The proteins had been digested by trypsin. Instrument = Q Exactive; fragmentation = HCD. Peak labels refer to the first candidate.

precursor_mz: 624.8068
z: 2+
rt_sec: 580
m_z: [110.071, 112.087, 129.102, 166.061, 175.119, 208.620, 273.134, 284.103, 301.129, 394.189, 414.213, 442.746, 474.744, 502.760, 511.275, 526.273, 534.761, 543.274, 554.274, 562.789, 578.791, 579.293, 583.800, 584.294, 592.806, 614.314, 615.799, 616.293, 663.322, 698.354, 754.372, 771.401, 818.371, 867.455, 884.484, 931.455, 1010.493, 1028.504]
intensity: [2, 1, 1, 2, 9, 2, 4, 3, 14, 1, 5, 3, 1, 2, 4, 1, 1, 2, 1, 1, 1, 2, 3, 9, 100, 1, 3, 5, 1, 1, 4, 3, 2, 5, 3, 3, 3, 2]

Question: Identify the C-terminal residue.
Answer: Arginine [R].

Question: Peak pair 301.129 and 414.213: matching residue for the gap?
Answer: Observed 113.084, residue mass 113.084, matched to leucine or isoleucine (L/I).

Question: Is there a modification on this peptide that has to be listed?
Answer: Yes, the following: oxidation on M5.

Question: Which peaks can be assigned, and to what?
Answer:
| m/z | ion |
|---|---|
| 175.119 | y1 |
| 474.744 | y7 2+ |
| 543.274 | y8 2+ |
| 301.129 | b2 |
| 414.213 | b3 |
| 614.314 | y4-NH3 |
| 771.401 | y6-CH4SO |
| 818.371 | y6-NH3 |
| 884.484 | y7-CH4SO |
| 931.455 | y7-NH3 |
| 442.746 | y7-CH4SO 2+ |
| 511.275 | y8-CH4SO 2+ |
| 534.761 | y8-NH3 2+ |
| 554.274 | b5-CH4SO |
| 1010.493 | b8-CH4SO |
| 273.134 | a2 |
| 592.806 | precursor-CH4SO 2+ |
| 615.799 | precursor-H2O 2+ |
| 616.293 | precursor-NH3 2+ |
| 110.071 | H immonium |
| 112.087 | R-NH3 immonium |

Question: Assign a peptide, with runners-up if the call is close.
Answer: YHLGM[Oxidation]YHRR
Assignment confidence: 0.99

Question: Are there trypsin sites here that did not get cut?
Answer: No cut occurred after R8, so the count is 1.

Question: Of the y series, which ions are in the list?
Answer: y1, y7 and y8.